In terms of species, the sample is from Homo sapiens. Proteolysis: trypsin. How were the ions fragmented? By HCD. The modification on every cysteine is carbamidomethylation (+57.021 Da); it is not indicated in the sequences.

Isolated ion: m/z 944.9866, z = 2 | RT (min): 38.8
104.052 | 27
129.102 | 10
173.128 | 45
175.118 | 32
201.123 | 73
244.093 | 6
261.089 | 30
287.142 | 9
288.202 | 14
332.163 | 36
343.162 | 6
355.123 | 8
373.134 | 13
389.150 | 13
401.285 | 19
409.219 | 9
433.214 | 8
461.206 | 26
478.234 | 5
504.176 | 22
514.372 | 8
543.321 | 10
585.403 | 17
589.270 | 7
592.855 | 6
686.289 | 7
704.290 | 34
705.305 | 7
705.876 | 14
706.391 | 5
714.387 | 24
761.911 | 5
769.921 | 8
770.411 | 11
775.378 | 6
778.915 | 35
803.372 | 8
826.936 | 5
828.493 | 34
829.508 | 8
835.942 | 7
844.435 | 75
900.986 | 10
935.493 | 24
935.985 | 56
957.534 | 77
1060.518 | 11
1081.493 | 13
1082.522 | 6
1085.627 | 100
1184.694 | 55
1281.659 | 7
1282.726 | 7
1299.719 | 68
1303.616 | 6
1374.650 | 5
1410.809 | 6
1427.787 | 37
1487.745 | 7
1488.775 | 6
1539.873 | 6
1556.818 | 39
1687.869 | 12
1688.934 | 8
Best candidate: SLMEQDVKENEALLLR isolated at M+1 (prob. 90%)
Modifications: none; Molecular formula: C80H138N22O28S; Backbone bonds with an ion: 14 of 15; From protein: Fermitin family homolog 2 (FERMT2, Q96AC1); Species: Homo sapiens; Precursor neutral mass: 1887.959 Da (M+1 peak); Residues the ladder does not order: N10-E11
Annotated peaks:
mz,ion
1085.627,y9
957.534,y8
844.435,y14^2+
201.123,b2
1299.719,y11
935.985,parent-17^2+
1184.694,y10
173.128,a2
1556.818,y13
1427.787,y12
332.163,b3
778.915,y13^2+
704.290,b6
828.493,y7
175.118,y1
261.089,int ME
104.052,imm M
461.206,b4
935.493,parent-18^2+
714.387,y12^2+
504.176,int MEQD
401.285,y3
585.403,y5
288.202,y2
705.876,y12-17^2+
373.134,int EQD
389.150,int MEQ
1687.869,y14
770.411,y13-17^2+
543.321,y9^2+
900.986,y15^2+
433.214,a4
769.921,y13-18^2+
803.372,b7
355.123,int EQD-18
514.372,y4
589.270,b5
686.289,b6-18
244.093,int QD
592.855,y10^2+
343.162,int QDV